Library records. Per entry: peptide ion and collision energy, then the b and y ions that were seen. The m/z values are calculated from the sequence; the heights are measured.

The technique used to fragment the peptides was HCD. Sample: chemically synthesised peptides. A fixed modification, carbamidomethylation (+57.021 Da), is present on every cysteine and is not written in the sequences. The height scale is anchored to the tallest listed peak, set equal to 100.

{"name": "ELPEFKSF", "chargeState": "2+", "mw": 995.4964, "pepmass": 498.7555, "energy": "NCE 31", "mz": [166.086, 243.134, 253.118, 340.187, 377.692, 381.213, 528.282, 657.324, 754.377], "intensity": [17, 9, 6, 1, 100, 17, 27, 17, 34], "ann": ["y1", "b2", "y2", "b3", "y6^2+", "y3", "y4", "y5", "y6"]}

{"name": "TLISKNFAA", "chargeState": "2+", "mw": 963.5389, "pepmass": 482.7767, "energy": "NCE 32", "mz": [161.092, 215.139, 328.223, 375.711, 402.734, 415.255, 422.203, 543.350, 550.298, 637.330, 657.393, 750.414, 804.461, 863.499], "intensity": [8, 100, 4, 3, 2, 3, 6, 1, 17, 64, 7, 83, 8, 3], "ann": ["y2", "b2", "b3", "y7^2+", "b7^2+", "b4", "y4", "b5", "y5", "y6", "b6", "y7", "b7", "y8"]}

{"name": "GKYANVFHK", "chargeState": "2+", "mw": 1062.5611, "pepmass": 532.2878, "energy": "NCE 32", "mz": [147.113, 186.124, 284.172, 349.187, 420.224, 431.240, 439.730, 459.235, 503.777, 530.309, 534.267, 633.336, 644.352, 715.389, 780.404, 878.452, 917.463], "intensity": [26, 96, 54, 26, 14, 30, 8, 3, 9, 11, 2, 5, 24, 56, 8, 100, 9], "ann": ["y1", "b2", "y2", "b3", "b4", "y3", "y7^2+", "b8^2+", "y8^2+", "y4", "b5", "b6", "y5", "y6", "b7", "y7", "b8"]}

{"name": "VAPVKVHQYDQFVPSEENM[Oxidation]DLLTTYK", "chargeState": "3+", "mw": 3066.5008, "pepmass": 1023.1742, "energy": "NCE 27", "mz": [147.113, 171.113, 268.166, 310.176, 367.234, 411.224, 512.271, 569.306, 594.397, 625.356, 633.336, 706.870, 738.440, 756.404, 778.861, 828.395, 853.467, 859.515, 1114.545, 1137.605, 1243.588, 1265.664, 1412.732, 1459.662, 1511.801, 1556.715, 1655.783], "intensity": [6, 15, 5, 9, 8, 8, 12, 5, 4, 4, 22, 41, 8, 35, 86, 12, 8, 6, 10, 8, 21, 6, 6, 6, 44, 100, 5], "ann": ["y1", "b2", "b3", "y2", "b4", "y3", "y4", "b10^2+", "b6", "y5", "b11^2+", "b12^2+", "y6", "b13^2+", "y13^2+", "y14^2+", "y7", "b8", "y9", "b10", "y10", "b11", "b12", "y12", "b13", "y13", "y14"]}

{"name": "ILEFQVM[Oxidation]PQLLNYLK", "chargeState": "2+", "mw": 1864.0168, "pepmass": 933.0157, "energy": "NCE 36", "mz": [147.113, 227.175, 260.197, 356.218, 423.260, 494.795, 503.286, 537.303, 568.313, 631.345, 650.387, 730.413, 763.471, 877.449, 891.530, 988.583, 1102.560, 1135.618, 1234.686, 1362.745], "intensity": [19, 100, 21, 47, 17, 3, 6, 35, 2, 6, 28, 12, 21, 5, 5, 76, 1, 12, 6, 2], "ann": ["y1", "b2", "y2", "b3", "y3", "y8^2+", "b4", "y4", "y9^2+", "b5", "y5", "b6", "y6", "b7", "y7", "y8", "b9", "y9", "y10", "y11"]}

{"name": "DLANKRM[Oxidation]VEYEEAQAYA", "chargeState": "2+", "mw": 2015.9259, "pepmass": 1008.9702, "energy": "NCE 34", "mz": [229.118, 253.118, 300.155, 324.155, 414.198, 452.214, 472.753, 537.274, 542.293, 618.806, 683.327, 698.394, 747.848, 783.367, 845.430, 847.396, 882.915, 944.498, 1073.541, 1236.604, 1365.647], "intensity": [100, 53, 39, 11, 13, 5, 4, 15, 3, 15, 32, 12, 55, 60, 12, 37, 13, 15, 27, 10, 6], "ann": ["b2", "y2", "b3", "y3", "b4", "y4", "b8^2+", "b9^2+", "b5", "b10^2+", "b11^2+", "b6", "b12^2+", "b13^2+", "b7", "b14^2+", "b15^2+", "b8", "b9", "b10", "b11"]}

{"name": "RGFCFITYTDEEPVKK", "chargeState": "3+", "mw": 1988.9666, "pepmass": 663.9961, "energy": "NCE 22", "mz": [147.113, 236.168, 261.118, 275.208, 300.689, 334.652, 365.211, 391.194, 422.724, 441.718, 471.329, 473.248, 521.229, 523.250, 554.780, 573.774, 600.372, 605.304, 631.287, 661.846, 668.297, 695.808, 729.414, 760.330, 781.381, 808.856, 844.441, 858.390, 882.429, 922.438, 945.489, 1045.492, 1108.552, 1146.540, 1209.600, 1261.567, 1519.652], "intensity": [29, 3, 7, 11, 4, 15, 28, 26, 13, 83, 53, 50, 23, 9, 53, 27, 16, 65, 7, 12, 100, 7, 28, 14, 80, 5, 59, 8, 70, 4, 86, 29, 42, 7, 49, 11, 7], "ann": ["y1", "y4^2+", "b4^2+", "y2", "y5^2+", "b5^2+", "y6^2+", "b6^2+", "y7^2+", "b7^2+", "y4", "y8^2+", "b4", "b8^2+", "y9^2+", "b9^2+", "y5", "y10^2+", "b10^2+", "y11^2+", "b5", "b11^2+", "y6", "b12^2+", "b6", "b13^2+", "y7", "b14^2+", "b7", "b15^2+", "y8", "b8", "y9", "b9", "y10", "b10", "b12"]}

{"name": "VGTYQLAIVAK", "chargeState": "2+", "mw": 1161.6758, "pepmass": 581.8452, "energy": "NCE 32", "mz": [147.113, 157.097, 218.150, 258.145, 317.218, 371.745, 421.208, 430.302, 453.276, 501.340, 503.800, 549.267, 614.424, 662.351, 733.388, 742.482, 846.472, 905.545, 1006.593, 1063.615], "intensity": [32, 42, 65, 43, 59, 4, 4, 34, 17, 66, 3, 3, 100, 2, 7, 93, 6, 52, 17, 49], "ann": ["y1", "b2", "y2", "b3", "y3", "y7^2+", "b4", "y4", "y8^2+", "y5", "y9^2+", "b5", "y6", "b6", "b7", "y7", "b8", "y8", "y9", "y10"]}

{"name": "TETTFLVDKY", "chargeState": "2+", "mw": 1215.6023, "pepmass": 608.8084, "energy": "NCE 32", "mz": [182.081, 231.098, 310.176, 425.203, 524.271, 637.356, 784.424, 885.472, 986.519, 1115.562], "intensity": [10, 75, 11, 12, 8, 8, 9, 6, 100, 2], "ann": ["y1", "b2", "y2", "y3", "y4", "y5", "y6", "y7", "y8", "y9"]}

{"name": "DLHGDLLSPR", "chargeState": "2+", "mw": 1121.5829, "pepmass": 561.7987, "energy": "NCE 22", "mz": [229.118, 272.172, 359.204, 366.177, 423.199, 447.743, 472.288, 504.285, 538.226, 585.372, 651.310, 700.399, 757.420, 764.394, 851.426, 894.479], "intensity": [1, 4, 7, 23, 3, 100, 4, 20, 4, 6, 3, 3, 27, 4, 2, 3], "ann": ["b2", "y2", "y3", "b3", "b4", "y8^2+", "y4", "y9^2+", "b5", "y5", "b6", "y6", "y7", "b7", "b8", "y8"]}

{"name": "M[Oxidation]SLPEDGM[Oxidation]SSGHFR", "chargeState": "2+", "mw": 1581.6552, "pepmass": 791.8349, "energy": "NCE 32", "mz": [175.119, 235.075, 322.187, 348.159, 459.246, 505.211, 516.268, 569.733, 603.300, 618.259, 674.801, 690.332, 837.367, 894.389, 1009.416, 1138.458, 1235.511, 1348.595], "intensity": [6, 84, 8, 68, 5, 3, 7, 1, 8, 82, 14, 16, 3, 22, 16, 9, 100, 1], "ann": ["y1", "b2", "y2", "b3", "y3", "y9^2+", "y4", "y10^2+", "y5", "y11^2+", "y12^2+", "y6", "y7", "y8", "y9", "y10", "y11", "y12"]}

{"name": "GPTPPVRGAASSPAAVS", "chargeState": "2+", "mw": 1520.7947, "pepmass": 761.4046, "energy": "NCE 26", "mz": [155.081, 205.118, 256.129, 276.155, 444.245, 496.270, 531.277, 536.791, 539.786, 588.312, 623.831, 633.844, 659.349, 705.404, 708.883, 833.463, 904.500, 991.532, 1078.564, 1169.627, 1246.654, 1266.680, 1317.691], "intensity": [2, 6, 7, 2, 13, 5, 3, 1, 5, 5, 38, 21, 100, 2, 44, 3, 5, 6, 17, 2, 4, 3, 8], "ann": ["b2", "y2", "b3", "y3", "y5", "b11^2+", "y6", "y12^2+", "b12^2+", "b13^2+", "b14^2+", "y14^2+", "b15^2+", "b7", "b16^2+", "b9", "b10", "b11", "b12", "y13", "b14", "y14", "b15"]}

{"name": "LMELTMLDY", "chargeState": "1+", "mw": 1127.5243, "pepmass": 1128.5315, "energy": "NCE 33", "mz": [182.081, 245.132, 297.108, 374.174, 410.192, 487.258, 541.233, 588.306, 719.347, 832.431], "intensity": [4, 65, 10, 100, 5, 16, 1, 15, 9, 2], "ann": ["y1", "b2", "y2", "b3", "y3", "b4", "y4", "b5", "b6", "b7"]}

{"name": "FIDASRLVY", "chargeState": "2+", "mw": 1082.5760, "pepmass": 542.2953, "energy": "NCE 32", "mz": [182.081, 261.160, 281.150, 345.682, 376.187, 550.335, 637.367, 690.357, 708.404, 803.441, 823.431, 902.509, 936.515], "intensity": [8, 9, 1, 2, 4, 1, 8, 4, 19, 5, 100, 4, 9], "ann": ["y1", "b2", "y2", "b6^2+", "b3", "y4", "y5", "b6", "y6", "b7", "y7", "b8", "y8"]}